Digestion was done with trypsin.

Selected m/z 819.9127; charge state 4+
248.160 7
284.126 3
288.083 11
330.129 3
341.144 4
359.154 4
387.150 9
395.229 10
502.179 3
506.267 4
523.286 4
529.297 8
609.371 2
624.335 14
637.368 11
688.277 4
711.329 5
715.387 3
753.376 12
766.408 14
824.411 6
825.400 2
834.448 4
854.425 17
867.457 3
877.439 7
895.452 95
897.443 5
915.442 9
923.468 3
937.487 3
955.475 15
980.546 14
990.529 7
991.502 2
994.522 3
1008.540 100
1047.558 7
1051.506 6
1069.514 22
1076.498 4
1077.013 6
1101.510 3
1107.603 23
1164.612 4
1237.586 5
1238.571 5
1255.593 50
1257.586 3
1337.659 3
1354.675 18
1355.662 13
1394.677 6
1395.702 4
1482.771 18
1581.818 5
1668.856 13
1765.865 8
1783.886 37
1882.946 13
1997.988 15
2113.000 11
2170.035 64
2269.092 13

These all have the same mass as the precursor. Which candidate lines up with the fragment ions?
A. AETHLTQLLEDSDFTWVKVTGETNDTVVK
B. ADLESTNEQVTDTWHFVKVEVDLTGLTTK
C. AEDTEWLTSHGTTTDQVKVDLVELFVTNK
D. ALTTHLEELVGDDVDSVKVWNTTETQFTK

Option D.

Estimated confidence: almost certain
Peak assignments: 1008.540 b9, 895.452 b8, 2170.035 y19, 1255.593 y10, 1783.886 y15, 1107.603 b10, 1069.514 y9, 1354.675 y11, 1482.771 y12, 854.425 y7, 955.475 y8, 1997.988 y17, 624.335 y5, 766.408 b7, 980.546 a9, 2269.092 y20, 1668.856 y14, 1882.946 y16, 753.376 y6, 637.368 b6, 2113.000 y18, 288.083 int(GDD), 395.229 y3, 387.150 int(VGDD), 1765.865 y15-H2O, 990.529 b9-H2O, 248.160 y2, 877.439 b8-H2O, 1394.677 b13, 1051.506 y9-H2O, 1077.013 y19-NH3(2+), 1581.818 y13, 1238.571 y10-NH3, 1237.586 y10-H2O, 359.154 int(ETQ), 523.286 y4, 1164.612 b11, 341.144 int(ETQ-H2O), 506.267 b5-H2O, 867.457 a8, 330.129 int(DDV), 609.371 a6